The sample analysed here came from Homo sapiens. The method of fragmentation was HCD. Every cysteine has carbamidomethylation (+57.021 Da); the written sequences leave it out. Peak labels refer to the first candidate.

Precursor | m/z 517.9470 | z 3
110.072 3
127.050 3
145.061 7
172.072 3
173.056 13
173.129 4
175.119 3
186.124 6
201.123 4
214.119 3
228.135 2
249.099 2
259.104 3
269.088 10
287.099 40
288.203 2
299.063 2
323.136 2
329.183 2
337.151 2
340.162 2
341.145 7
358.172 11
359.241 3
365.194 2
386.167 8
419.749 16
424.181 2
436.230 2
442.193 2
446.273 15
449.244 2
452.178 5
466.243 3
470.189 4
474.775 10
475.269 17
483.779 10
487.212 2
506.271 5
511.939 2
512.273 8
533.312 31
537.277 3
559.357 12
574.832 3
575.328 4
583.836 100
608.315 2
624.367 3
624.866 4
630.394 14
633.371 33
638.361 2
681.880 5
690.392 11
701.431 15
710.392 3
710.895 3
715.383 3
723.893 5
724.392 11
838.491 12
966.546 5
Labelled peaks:
175.119 y1 +R
288.203 y2 +L
359.241 y3 +A
446.273 y4 +S
559.357 y5 +L
630.394 y6 +A
701.431 y7 +A
838.491 y8 +H
419.749 y8++
966.546 y9 +Q
483.779 y9++
533.312 y10++ +V
583.836 y11++ +T
633.371 y12++ +V
690.392 y13++ +N
173.056 b2 +DG
287.099 b3 +N
386.167 b4 +V
487.212 b5 +T
474.775 y9-H2O++
475.269 y9-NH3++
574.832 y11-H2O++
575.328 y11-NH3++
624.367 y12-H2O++
681.880 y13-NH3++
710.392 y14-NH3++
269.088 b3-H2O
470.189 b5-NH3
145.061 a2
259.104 a3
358.172 a4
511.939 p-H2O+++
512.273 p-NH3+++
172.072 int. GN
173.129 int. VT-CO
186.124 int. NV-CO
201.123 int. VT
214.119 int. NV
228.135 int. VQ
329.183 int. TVQ
365.194 int. VQH
436.230 int. VQHA
466.243 int. TVQH
110.072 immonium H
624.866 y12-H2O++ iso1
710.895 y14-NH3++ iso1
First choice: DGNVTVQHAALSALR 99%
Formula: C65H110N22O22
Matched intensity: 89%
Bond coverage: 13 of 14
Protein match: Rap1 GTPase-GDP dissociation stimulator 1 (RAP1GDS1, P52306)
Organism: Homo sapiens
Observed mass: 1550.819 Da
Residues the ladder does not order: D1-G2